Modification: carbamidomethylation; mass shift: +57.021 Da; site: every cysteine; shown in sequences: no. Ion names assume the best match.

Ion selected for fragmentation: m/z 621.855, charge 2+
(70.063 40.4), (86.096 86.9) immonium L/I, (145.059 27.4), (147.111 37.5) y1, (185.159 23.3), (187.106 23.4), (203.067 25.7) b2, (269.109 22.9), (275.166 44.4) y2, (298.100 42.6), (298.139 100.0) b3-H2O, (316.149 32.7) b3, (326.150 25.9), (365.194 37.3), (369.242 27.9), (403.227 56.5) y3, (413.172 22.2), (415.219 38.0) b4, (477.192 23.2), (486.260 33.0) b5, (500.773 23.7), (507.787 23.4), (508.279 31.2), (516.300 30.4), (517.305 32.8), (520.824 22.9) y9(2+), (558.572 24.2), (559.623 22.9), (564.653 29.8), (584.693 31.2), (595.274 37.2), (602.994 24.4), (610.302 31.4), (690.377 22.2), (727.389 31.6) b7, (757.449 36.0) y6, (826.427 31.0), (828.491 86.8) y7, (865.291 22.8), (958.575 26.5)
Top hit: DSLVAQILQQK, 99%
Matched intensity: 45%
Cleavages seen: 8 of 10
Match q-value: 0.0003
From protein: U3 small nucleolar RNA-interacting protein 2 (L484_026018, W9R7L4)

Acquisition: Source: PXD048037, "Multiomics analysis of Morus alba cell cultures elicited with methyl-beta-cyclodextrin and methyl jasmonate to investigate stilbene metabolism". Source organism: Morus alba. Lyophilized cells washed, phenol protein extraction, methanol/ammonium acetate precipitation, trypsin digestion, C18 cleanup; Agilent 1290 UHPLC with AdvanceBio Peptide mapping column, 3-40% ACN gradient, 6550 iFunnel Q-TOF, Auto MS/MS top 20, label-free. Experimental condition: material: suspension culture cells; extract: total protein, phenol extraction, tryptic digest. The digest was prepared with trypsin. Instrument = 6550 iFunnel Q-TOF LC/MS; fragmentation = CID.